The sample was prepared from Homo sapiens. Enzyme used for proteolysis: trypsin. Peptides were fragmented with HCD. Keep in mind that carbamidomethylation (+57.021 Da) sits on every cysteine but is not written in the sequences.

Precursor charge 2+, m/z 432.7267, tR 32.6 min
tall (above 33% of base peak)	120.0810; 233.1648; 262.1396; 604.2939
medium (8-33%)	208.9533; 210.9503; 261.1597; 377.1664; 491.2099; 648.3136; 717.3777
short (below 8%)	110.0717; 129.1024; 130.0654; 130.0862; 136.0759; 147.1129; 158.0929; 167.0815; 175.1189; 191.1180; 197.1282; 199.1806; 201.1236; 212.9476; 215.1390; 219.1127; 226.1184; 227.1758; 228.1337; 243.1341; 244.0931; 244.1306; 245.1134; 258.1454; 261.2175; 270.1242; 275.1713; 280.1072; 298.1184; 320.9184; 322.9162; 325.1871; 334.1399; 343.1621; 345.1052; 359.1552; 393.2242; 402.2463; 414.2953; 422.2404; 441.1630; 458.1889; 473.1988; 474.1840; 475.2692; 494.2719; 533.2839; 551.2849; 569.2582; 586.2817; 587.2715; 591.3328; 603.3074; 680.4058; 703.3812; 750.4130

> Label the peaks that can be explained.
y1 +K: 147.1129
y2 +D: 262.1396
y3 +N[+0.9840]: 377.1664
y4 +N: 491.2099
y5 +L: 604.2939
y6 +L: 717.3777
b2 +FL: 261.1597
b5 +LNN[+0.9840]: 603.3074
y1-H2O: 129.1024
y1-NH3: 130.0862
y2-H2O: 244.1306
y2-NH3: 245.1134
y3-H2O: 359.1552
y4-H2O: 473.1988
y4-NH3: 474.1840
y5-NH3: 587.2715
b5-NH3: 586.2817
a2: 233.1648
internal LL-CO: 199.1806
internal LL: 227.1758
internal LN: 228.1337
internal LNN[+0.9840]: 343.1621
internal NN[+0.9840]D: 345.1052
internal LNN[+0.9840]D: 458.1889
imm F: 120.0810

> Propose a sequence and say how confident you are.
{"FLLNN[+0.9840]DK": "99%"}

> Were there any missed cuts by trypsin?
It has none.